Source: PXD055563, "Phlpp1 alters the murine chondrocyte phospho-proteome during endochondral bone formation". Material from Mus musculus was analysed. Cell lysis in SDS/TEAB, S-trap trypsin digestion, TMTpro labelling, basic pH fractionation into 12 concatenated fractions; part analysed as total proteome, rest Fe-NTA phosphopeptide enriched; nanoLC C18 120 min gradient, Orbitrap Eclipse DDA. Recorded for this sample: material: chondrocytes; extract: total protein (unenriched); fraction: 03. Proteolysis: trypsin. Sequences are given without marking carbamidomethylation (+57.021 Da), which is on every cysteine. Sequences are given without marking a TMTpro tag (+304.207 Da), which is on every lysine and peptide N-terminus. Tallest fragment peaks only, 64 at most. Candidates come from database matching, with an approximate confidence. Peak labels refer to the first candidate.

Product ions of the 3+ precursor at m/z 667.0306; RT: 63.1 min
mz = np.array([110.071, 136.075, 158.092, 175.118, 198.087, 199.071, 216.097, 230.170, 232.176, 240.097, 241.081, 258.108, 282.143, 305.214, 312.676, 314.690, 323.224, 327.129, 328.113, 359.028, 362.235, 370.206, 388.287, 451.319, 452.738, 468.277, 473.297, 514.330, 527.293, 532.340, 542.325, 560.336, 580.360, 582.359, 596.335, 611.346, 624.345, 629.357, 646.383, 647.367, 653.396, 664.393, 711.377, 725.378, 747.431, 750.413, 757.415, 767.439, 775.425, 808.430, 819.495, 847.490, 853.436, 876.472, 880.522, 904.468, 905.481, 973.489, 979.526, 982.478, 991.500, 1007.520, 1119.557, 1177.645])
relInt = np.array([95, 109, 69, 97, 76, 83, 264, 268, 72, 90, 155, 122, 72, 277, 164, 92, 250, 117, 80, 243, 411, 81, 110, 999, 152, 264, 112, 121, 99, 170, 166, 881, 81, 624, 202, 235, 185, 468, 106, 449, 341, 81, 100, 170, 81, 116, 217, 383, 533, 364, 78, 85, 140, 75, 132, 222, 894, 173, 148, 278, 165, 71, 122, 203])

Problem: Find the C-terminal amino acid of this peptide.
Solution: Lysine [K].

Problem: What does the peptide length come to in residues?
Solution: It has 13 residues.

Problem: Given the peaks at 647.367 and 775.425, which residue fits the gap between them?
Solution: With a residue mass of 128.059, glutamine (Q) matches the gap of 128.058.

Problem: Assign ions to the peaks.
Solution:
ion	m/z
internal-SQ-18	198.087
internal-SQ	216.097
internal-QE-18	240.097
internal-QE	258.108
cleaved tag	305.214
b1	362.235
y1	451.319
a3	532.340
b3-18	542.325
b3	560.336
y2	582.359
b4-18	629.357
b4	647.367
y3	653.396
y10-18^2+	711.377
a5	747.431
y4-17	750.413
b5-18	757.415
y4	767.439
b5	775.425
a6	876.472
y5	880.522
b6	904.468
b7-18	973.489
b7	991.500
b8	1119.557

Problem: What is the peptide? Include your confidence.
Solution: GPTSQESQLNAMK
ID confidence: very strong

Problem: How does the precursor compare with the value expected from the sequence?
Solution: Since the calculated m/z is 667.0307, the error works out to -0.1 ppm.

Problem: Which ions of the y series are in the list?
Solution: y1, y2, y3, y4 and y5.

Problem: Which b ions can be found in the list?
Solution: b1, b3, b4, b5, b6, b7 and b8.

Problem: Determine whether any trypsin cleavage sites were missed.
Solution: Missed sites: 0.